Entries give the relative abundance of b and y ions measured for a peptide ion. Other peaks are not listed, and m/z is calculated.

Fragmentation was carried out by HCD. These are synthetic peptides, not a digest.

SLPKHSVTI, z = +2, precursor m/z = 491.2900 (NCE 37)
132.102: 41.99 (y1)
201.123: 49.00 (b2)
233.150: 100.00 (y2)
282.169: 5.00 (b5^2+)
298.176: 1.00 (b3)
325.685: 41.99 (b6^2+)
375.219: 1.00 (b7^2+)
391.232: 37.99 (y7^2+)
426.271: 2.00 (b4)
447.774: 1.00 (y8^2+)
556.309: 36.01 (y5)
563.330: 9.00 (b5)
650.362: 64.99 (b6)
684.404: 12.00 (y6)
749.430: 6.00 (b7)
781.457: 46.00 (y7)
850.478: 2.00 (b8)

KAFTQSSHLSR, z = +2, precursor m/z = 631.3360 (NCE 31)
175.119: 14.00 (y1)
200.139: 18.01 (b2)
262.151: 23.00 (y2)
347.208: 21.00 (b3)
375.235: 8.00 (y3)
458.236: 16.00 (y8^2+)
512.294: 16.00 (y4)
531.770: 56.98 (y9^2+)
567.289: 31.01 (y10^2+)
599.326: 33.01 (y5)
663.346: 4.00 (b6)
686.358: 68.99 (y6)
814.417: 60.01 (y7)
915.464: 87.01 (y8)
1062.533: 100.00 (y9)
1087.553: 7.00 (b10)
1133.570: 93.99 (y10)

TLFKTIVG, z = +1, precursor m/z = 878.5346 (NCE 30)
175.108: 4.00 (y2)
215.139: 71.00 (b2)
362.207: 36.01 (b3)
490.302: 50.98 (b4)
517.334: 28.00 (y5)
591.350: 100.00 (b5)
664.403: 18.01 (y6)
704.434: 52.98 (b6)
803.503: 39.99 (b7)

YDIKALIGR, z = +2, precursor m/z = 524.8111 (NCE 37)
175.119: 7.00 (y1)
232.140: 7.00 (y2)
279.098: 28.00 (b2)
329.224: 18.01 (y6^2+)
345.224: 9.00 (y3)
385.766: 8.00 (y7^2+)
392.182: 2.00 (b3)
443.279: 6.00 (y8^2+)
458.309: 26.00 (y4)
529.346: 100.00 (y5)
591.314: 3.00 (b5)
657.441: 56.01 (y6)
704.398: 1.00 (b6)
770.525: 17.00 (y7)
885.552: 9.00 (y8)

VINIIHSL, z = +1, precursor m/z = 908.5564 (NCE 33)
213.160: 12.00 (b2)
219.134: 2.00 (y2)
327.203: 100.00 (b3)
356.193: 79.00 (y3)
440.287: 71.00 (b4)
469.277: 17.00 (y4)
553.371: 15.00 (b5)
582.361: 4.00 (y5)
690.430: 27.00 (b6)
696.404: 6.00 (y6)
777.462: 15.00 (b7)

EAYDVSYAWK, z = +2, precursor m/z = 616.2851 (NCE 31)
147.113: 21.00 (y1)
201.087: 28.00 (b2)
333.192: 52.98 (y2)
364.150: 1.00 (b3)
404.229: 32.01 (y3)
479.177: 4.00 (b4)
516.245: 2.00 (y8^2+)
567.293: 24.00 (y4)
654.325: 100.00 (y5)
753.393: 56.01 (y6)
868.420: 68.02 (y7)
1031.483: 37.99 (y8)
1102.520: 4.00 (y9)

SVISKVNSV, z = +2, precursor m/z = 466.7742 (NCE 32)
118.086: 14.00 (y1)
187.108: 87.99 (b2)
205.118: 15.00 (y2)
300.192: 6.00 (b3)
319.161: 6.00 (y3)
364.719: 2.00 (b7^2+)
373.724: 6.00 (y7^2+)
387.224: 2.00 (b4)
418.230: 7.00 (y4)
515.319: 2.00 (b5)
546.325: 29.00 (y5)
614.387: 3.00 (b6)
633.357: 93.99 (y6)
728.430: 15.00 (b7)
746.441: 100.00 (y7)
815.462: 2.00 (b8)

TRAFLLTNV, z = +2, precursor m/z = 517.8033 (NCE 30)
118.086: 12.00 (y1)
232.129: 45.00 (y2)
258.156: 3.00 (b2)
295.176: 6.00 (b5^2+)
329.193: 3.00 (b3)
333.177: 17.00 (y3)
351.719: 8.00 (b6^2+)
402.242: 11.00 (b7^2+)
446.261: 3.00 (y4)
459.264: 2.00 (b8^2+)
476.262: 15.00 (b4)
589.346: 81.98 (b5)
702.430: 100.00 (b6)
803.477: 56.98 (b7)
917.520: 34.01 (b8)

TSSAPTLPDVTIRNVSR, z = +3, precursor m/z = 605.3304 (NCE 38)
175.119: 25.00 (y1)
181.113: 1.00 (y3^2+)
189.087: 17.00 (b2)
262.151: 3.00 (y2)
276.119: 6.00 (b3)
361.219: 2.00 (y3)
423.251: 2.00 (y7^2+)
472.785: 54.98 (y8^2+)
475.262: 6.00 (y4)
530.299: 4.00 (y9^2+)
578.825: 66.99 (y10^2+)
635.367: 25.00 (y11^2+)
685.891: 31.01 (y12^2+)
734.418: 100.00 (y13^2+)
744.448: 2.00 (y6)
769.936: 9.00 (y14^2+)
813.452: 17.00 (y15^2+)
856.968: 2.00 (y16^2+)
944.564: 3.00 (y8)
1059.591: 1.00 (y9)
1156.643: 10.00 (y10)

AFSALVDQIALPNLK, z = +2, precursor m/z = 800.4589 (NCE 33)
147.113: 3.00 (y1)
219.113: 11.00 (b2)
260.197: 6.00 (y2)
306.145: 10.00 (b3)
374.240: 3.00 (y3)
377.182: 9.00 (b4)
471.293: 100.00 (y4)
490.266: 10.00 (b5)
584.377: 20.00 (y5)
589.334: 4.00 (b6)
655.414: 23.00 (y6)
704.361: 2.00 (b7)
768.498: 9.00 (y7)
832.420: 2.00 (b8)
896.556: 7.00 (y8)
945.504: 2.00 (b9)
1011.583: 29.00 (y9)
1016.541: 2.00 (b10)
1110.652: 23.00 (y10)
1223.736: 9.00 (y11)
1294.773: 3.00 (y12)
1381.805: 4.00 (y13)